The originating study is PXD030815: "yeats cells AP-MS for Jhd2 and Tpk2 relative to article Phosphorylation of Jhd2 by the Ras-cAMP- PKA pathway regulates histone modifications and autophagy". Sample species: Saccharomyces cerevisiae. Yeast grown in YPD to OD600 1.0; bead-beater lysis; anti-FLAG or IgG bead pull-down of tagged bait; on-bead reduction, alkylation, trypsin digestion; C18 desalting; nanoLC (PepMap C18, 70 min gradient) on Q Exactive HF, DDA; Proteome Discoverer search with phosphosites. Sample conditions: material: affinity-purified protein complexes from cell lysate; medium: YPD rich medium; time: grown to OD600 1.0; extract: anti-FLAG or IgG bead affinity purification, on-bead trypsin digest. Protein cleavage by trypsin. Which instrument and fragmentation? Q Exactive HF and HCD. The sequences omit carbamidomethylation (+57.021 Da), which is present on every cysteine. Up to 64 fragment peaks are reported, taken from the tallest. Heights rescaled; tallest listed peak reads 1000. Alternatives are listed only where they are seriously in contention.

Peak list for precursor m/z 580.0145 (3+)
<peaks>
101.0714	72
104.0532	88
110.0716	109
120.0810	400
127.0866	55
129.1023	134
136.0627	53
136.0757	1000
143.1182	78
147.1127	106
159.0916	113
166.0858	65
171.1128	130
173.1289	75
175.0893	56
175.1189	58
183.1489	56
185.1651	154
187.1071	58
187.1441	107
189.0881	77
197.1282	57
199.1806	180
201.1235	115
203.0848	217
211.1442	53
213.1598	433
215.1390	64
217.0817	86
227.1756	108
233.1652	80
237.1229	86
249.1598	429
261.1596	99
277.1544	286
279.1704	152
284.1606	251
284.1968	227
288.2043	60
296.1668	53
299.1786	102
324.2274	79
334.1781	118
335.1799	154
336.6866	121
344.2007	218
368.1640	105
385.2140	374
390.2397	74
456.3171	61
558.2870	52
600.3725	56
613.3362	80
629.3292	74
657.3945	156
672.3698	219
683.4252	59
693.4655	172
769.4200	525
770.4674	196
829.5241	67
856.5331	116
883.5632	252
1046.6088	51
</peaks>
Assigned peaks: y1 (175.1189); y2 (288.2043); y6 (672.3698); y6(2+) (336.6866); y7 (769.4200); y7(2+) (385.2140); b6 (693.4655); b7 (856.5331); y5-NH3 (558.2870); b2-H2O(2+) (120.0810); internal PII (324.2274); internal IIY (390.2397); internal PIIIY (600.3725); imm(Q) (101.0714); imm(Y) (136.0757)
Putative peptide: KQPIIIYIPPTGELR
Match probability: 85%
Could also be: none
PTMs: none; Formula: C82H136N20O21; Monoisotopic mass: 1737.0189 Da; Precursor error: +1.6 ppm; Matched intensity: 35%; Backbone bonds with an ion: 6 of 14; Organism: Saccharomyces cerevisiae; Termini: one end was not made by the enzyme; Order not shown by the fragments: K1-I6, P10-E13